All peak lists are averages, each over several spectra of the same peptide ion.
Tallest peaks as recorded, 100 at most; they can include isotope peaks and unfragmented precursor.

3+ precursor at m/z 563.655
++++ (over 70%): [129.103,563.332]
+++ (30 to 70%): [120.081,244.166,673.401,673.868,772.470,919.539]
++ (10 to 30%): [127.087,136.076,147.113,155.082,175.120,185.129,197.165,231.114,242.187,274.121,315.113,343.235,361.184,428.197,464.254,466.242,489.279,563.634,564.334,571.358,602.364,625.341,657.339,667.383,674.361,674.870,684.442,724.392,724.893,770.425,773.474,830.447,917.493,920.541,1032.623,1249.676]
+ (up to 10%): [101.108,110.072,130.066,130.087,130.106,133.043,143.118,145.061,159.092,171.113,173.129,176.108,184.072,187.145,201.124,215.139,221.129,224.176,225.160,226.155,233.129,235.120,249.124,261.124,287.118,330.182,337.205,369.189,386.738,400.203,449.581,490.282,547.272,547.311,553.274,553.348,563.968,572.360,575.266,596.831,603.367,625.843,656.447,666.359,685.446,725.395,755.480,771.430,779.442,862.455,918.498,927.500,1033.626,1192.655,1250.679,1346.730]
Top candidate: KLTPGC(+57.02)LFVALKGER
Conf.: 0.99
Alternatives: nothing close
Monoisotopic mass: 1687.9443 Da; From protein: UDP-N-acetylmuramoyl-tripeptide--D-alanyl-D-alanine ligase (murF, P11880); Location: 33-47; Protein's organism: Escherichia coli
Fragment ions:
a1 101.108
imm. F 120.081
int. PG-28 127.087
imm. C(cam) 133.043
int. VA-28 143.118
int. PG 155.082
int. VA 171.113
y1 175.120
int. AL 185.129
int. LT-28 187.145
int. LT 215.139
b2-18 224.176
b2-17 225.160
b2 242.187
int. C(+57.02)L 274.121
int. PGC(+57.02) 315.113
y6^2 337.205
b3 343.235
y3 361.184
y7^2 386.738
int. PGC(+57.02)L 428.197
y12^3 449.581
y4 489.279
y4 13C 490.282
int. PGC(+57.02)LF 575.266
y10^2 596.831
y5 602.364
y5 13C 603.367
y11^2 625.341
y11^2 13C 625.843
b6 657.339
y6 673.401
y12^2 673.868
y12^2 13C 674.361
y12^2 13C2 674.870
y13^2 724.392
y13^2 13C 724.893
y13^2 13C2 725.395
b7 770.425
b7 13C 771.430
y7 772.470
y7 13C 773.474
b8 917.493
b8 13C 918.498
y8 919.539
y8 13C 920.541
y9 1032.623
y9 13C 1033.626
y10 1192.655
y11 1249.676
y11 13C 1250.679
y12 1346.730

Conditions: The sample derives from Escherichia coli. Fragmentation method: HCD.